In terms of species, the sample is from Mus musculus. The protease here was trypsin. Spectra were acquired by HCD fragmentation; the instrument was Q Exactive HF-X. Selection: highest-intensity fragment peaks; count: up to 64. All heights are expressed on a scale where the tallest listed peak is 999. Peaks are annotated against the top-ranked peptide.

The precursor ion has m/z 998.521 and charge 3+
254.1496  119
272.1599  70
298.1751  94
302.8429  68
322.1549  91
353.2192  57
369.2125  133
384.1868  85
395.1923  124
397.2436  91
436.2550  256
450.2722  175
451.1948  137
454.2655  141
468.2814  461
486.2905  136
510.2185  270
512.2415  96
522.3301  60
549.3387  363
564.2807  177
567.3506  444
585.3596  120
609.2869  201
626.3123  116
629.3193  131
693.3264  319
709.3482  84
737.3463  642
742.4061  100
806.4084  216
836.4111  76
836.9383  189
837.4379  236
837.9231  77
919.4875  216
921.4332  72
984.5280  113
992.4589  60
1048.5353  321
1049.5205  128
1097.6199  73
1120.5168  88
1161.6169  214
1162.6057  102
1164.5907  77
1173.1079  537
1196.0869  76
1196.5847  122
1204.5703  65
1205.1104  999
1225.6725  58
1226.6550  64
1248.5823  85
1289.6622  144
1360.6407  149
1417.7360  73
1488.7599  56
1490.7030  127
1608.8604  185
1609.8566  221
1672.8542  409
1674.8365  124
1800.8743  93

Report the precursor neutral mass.
Subtract 1.00728 from the m/z and multiply the result by 3: 2992.541 Da.

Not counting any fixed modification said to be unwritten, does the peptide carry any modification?
Yes, it carries oxidation on M26.

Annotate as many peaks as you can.
y2 +M[Oxidation]R = 322.1549; y3 +E = 451.1948; y4 +L = 564.2807; y5 +E = 693.3264; y6 +L = 806.4084; y7 +L = 919.4875; y8 +E = 1048.5353; y9 +L = 1161.6169; y10 +Q = 1289.6622; y11 +Q = 1417.7360; y12 +A = 1488.7599; y14 +PS = 1672.8542; y14^2+ = 836.9383; y21^2+ = 1205.1104; b3 +VAT = 272.1599; b5 +LT = 486.2905; b6 +V = 585.3596; y6-64 = 742.4061; y6-17^2+ = 395.1923; y8-64 = 984.5280; y9-64 = 1097.6199; y10-64 = 1225.6725; y14-64 = 1608.8604; y21-64^2+ = 1173.1079; y21-18^2+ = 1196.0869; y21-17^2+ = 1196.5847; b3-18 = 254.1496; b5-18 = 468.2814; b6-18 = 567.3506; int. TVP = 298.1751; int. QPSA = 384.1868; int. PPAED = 510.2185; int. PPAEDV = 609.2869; y14^2+ isotope = 837.4379; y14-64 isotope = 1609.8566

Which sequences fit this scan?
- VATLTVPPAEDVQPSAQQLELLELEM[Oxidation]R, very strong

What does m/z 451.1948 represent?
Peak m/z 451.1948 -> y3: the last 3 residues (EMR), charge 1+.

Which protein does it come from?
Caspase activity and apoptosis inhibitor 1 (Caap1, Q8VDY9), residues 313 to 339.

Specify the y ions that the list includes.
y2, y3, y4, y5, y6, y7, y8, y9, y10, y11, y12, y14 and y21.

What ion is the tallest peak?
m/z 1205.1104 represents y21^2+, namely the last 21 residues (PPAEDVQPSAQQLELLELEMR), charge 2+.